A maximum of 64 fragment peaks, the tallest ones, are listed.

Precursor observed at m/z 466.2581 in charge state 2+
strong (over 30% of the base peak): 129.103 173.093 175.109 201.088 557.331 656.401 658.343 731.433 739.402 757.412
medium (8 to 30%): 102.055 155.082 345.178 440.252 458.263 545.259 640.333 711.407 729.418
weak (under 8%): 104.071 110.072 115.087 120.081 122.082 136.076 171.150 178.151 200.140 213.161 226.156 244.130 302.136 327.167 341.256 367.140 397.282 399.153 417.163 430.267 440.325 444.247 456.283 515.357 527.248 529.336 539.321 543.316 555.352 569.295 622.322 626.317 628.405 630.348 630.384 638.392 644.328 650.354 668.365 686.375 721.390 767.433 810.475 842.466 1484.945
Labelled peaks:
102.055	Imm-E
173.093	a2
175.109	y2
201.088	b2
213.161	internal-IV
244.130	internal-DK
302.136	b3
327.167	internal-TDK-H2O
341.256	internal-KIV
345.178	internal-TDK
399.153	b4-H2O
417.163	b4
440.325	internal-KIVV
456.283	internal-DKIV
458.263	internal-TDKI
515.357	y5
527.248	b5-H2O
545.259	b5
630.348	a6
630.384	y6
640.333	b6-H2O
658.343	b6
729.418	a7
731.433	y7
739.402	b7-H2O
757.412	b7
842.466	y8-H2O
Match: AETDKIVVG
Estimated confidence: 0.99
Competing matches: nothing close
Molecular formula: C40H70N10O15
Monoisotopic mass: 930.5022 Da
Mass error: -0.6 ppm
Backbone bonds with an ion: 6 of 8
Protein match: Protein numb homolog (NUMB, P49757)
Organism: Homo sapiens
Neutral mass: 930.502 Da
Stretches of unproven order: A1-E2, V8-G9

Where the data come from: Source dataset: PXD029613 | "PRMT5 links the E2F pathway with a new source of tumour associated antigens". The sample comes from Homo sapiens. Sample details: strain: HCT116; material: colon cancer cells. Prep note: protease digestion skipped. Which instrument? Orbitrap Fusion Lumos.